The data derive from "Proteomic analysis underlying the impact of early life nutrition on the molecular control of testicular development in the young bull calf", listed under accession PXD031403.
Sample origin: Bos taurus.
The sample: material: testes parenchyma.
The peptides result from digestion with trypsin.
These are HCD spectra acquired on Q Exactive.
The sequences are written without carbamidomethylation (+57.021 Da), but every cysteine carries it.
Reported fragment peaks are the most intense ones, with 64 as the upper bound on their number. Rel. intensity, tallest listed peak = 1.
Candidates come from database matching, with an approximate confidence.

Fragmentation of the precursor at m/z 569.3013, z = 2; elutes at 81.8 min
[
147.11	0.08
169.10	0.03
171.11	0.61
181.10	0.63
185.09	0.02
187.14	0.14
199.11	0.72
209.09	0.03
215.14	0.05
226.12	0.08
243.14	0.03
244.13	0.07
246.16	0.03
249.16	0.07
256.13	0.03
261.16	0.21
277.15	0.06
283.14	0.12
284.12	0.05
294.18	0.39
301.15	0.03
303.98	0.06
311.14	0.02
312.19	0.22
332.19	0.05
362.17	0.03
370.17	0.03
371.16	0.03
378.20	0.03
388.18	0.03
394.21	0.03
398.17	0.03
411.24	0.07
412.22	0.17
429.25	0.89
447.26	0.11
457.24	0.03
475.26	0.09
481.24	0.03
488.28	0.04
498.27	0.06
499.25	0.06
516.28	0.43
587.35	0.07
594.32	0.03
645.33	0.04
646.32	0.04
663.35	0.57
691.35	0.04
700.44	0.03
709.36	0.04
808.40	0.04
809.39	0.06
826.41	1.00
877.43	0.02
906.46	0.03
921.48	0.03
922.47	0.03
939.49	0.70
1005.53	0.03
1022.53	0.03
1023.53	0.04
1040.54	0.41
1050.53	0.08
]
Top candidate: IIAMSFPSSGK
Assignment confidence: moderate
Fragment assignments: b4 (429.25), b6 (663.35), b5 (516.28), y5 (475.26), y1 (147.11), b4-H2O (411.24), b5-H2O (498.27), y7 (709.36), y7-H2O (691.35), b6-H2O (645.33), y5-H2O (457.24), y4 (378.20)
Apparently also in the isolation window: LLAEHEVNVLVLEAR, charge 3, m/z 568.99; its peaks: y2 (246.16), y4 (488.28), y5 (587.35), y6 (700.44), b8 (906.46), b9 (1005.53)